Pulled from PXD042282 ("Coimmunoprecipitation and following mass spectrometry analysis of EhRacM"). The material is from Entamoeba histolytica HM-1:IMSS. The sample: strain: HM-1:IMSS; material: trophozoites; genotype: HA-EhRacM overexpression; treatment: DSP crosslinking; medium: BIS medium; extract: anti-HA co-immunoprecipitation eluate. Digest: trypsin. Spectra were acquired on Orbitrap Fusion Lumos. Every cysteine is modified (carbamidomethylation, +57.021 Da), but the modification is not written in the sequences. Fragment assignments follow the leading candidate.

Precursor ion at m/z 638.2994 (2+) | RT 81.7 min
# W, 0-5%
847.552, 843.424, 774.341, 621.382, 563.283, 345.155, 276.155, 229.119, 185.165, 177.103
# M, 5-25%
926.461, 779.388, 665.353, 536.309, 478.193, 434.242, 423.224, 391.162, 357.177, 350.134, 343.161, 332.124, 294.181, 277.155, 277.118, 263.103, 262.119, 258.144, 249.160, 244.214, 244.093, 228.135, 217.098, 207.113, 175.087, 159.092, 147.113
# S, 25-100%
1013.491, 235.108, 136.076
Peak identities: 147.113: y1 +K, 276.155: y2 +E, 423.224: y3 +F, 536.309: y4 +L, 665.353: y5 +E, 779.388: y6 +N, 926.461: y7 +F, 1013.491: y8 +S, 263.103: b2 +DF, 350.134: b3 +S, 258.144: y2-H2O, 332.124: b3-H2O, 235.108: a2, 244.093: internal NE, 262.119: internal FN, 277.118: internal FE, 357.177: internal NEL, 391.162: internal FNE, 478.193: internal SFNE
Sequence: DFSFNELFEK
ID confidence: 0.99
Other possibilities: n/a
Modified residues: none | Formula: C60H82N12O19 | Calculated mass: 1274.5819 Da | Precursor error: +1.8 ppm | Backbone bonds with an ion: 8 of 9 | Species: Entamoeba histolytica